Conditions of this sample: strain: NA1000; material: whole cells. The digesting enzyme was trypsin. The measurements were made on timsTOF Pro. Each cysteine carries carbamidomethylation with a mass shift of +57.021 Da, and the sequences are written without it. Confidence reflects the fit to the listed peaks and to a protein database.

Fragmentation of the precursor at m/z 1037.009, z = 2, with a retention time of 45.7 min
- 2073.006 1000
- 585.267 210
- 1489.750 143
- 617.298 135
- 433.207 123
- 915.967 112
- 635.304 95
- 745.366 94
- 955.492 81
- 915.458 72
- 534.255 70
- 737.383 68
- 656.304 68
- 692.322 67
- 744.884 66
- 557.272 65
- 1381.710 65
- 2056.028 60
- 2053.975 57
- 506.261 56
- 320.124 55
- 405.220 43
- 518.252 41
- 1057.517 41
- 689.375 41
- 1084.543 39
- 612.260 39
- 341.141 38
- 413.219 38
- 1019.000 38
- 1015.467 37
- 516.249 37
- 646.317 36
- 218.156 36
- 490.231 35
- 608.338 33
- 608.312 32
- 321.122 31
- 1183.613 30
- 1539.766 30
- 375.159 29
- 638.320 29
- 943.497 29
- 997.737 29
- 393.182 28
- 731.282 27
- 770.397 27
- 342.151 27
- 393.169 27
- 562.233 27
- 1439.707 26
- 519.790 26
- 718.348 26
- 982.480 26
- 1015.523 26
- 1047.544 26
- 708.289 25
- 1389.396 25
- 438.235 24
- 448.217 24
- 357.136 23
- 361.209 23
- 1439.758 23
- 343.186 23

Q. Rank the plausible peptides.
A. {"GDFLTTGPTVEAFETAFAAK": "very strong"}

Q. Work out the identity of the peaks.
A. 608.34: y6, 737.38: y7, 955.49: y9, 1084.54: y10, 1183.61: y11, 1381.71: y13, 1539.77: y15, 770.40: y15^2, 320.12: b3, 433.21: b4, 534.26: b5, 635.30: b6, 692.32: b7, 516.25: b5-H2O, 617.30: b6-H2O, 506.26: a5

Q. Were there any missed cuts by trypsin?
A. Missed sites: 0.